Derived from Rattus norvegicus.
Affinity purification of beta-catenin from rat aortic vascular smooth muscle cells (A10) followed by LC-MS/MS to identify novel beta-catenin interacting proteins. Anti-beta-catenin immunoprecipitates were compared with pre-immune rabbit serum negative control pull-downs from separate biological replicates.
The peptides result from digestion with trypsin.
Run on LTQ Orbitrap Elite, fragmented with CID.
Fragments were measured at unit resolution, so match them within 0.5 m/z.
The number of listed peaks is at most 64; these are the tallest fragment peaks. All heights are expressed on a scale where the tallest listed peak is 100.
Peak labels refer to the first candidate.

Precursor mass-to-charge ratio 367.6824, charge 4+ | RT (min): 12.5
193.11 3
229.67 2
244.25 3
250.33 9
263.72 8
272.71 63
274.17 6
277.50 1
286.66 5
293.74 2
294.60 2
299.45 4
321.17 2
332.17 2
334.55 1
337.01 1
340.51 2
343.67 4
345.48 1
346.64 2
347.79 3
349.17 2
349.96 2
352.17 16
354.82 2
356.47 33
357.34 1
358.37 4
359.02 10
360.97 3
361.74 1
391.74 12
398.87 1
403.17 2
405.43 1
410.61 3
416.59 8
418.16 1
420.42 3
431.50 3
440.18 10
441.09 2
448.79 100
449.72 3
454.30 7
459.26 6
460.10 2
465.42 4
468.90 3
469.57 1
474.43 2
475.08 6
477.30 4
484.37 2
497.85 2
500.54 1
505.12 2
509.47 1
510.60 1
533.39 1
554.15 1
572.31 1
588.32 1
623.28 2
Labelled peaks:
274.17: y2
391.74: y7(2+)
403.17: y3
448.79: y8(2+)
459.26: b3
460.10: b3 M+1
474.43: y4
497.85: b8(2+)
Candidate sequences:
1) (cam)-YHTINGHNAEVR (65%)
2) YH(cam)TINGHNAEVR (20%)
The doubt is over which residue is modified.
Neutral mass: 1466.700 Da